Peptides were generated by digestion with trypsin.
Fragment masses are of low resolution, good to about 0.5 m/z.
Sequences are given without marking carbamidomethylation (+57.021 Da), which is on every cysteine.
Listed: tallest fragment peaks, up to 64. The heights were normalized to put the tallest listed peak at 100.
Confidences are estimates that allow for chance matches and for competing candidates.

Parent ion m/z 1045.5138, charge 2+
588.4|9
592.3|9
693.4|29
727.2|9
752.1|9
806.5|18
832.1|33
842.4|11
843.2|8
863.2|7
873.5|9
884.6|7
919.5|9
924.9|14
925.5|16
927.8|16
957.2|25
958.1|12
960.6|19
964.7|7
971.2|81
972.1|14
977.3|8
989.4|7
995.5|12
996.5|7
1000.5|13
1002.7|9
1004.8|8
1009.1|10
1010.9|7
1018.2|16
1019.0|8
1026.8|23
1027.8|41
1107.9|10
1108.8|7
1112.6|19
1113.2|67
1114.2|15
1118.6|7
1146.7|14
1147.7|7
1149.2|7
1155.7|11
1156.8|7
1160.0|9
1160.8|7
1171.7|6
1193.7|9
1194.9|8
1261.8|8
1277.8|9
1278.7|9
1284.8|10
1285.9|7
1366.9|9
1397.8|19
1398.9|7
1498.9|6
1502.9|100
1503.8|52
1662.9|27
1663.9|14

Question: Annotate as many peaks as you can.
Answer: 592.3: y5+, 693.4: y6+, 806.5: y7+, 919.5: y8+, 1146.7: y10+, 1277.8: y11+, 1502.9: y13+, 752.1: y13++, 1662.9: y14+, 832.1: y14++, 960.6: y16++, 588.4: b5+, 1171.7: b10+, 1284.8: b11+, 1397.8: b12+, 1498.9: b13+, 1147.7: y10+ isotope, 1278.7: y11+ isotope, 1285.9: b11+ isotope, 1398.9: b12+ isotope, 1503.8: y13+ isotope, 1663.9: y14+ isotope

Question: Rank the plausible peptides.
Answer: AVAWCPQMNLLITGSWDK
Probability correct: 99%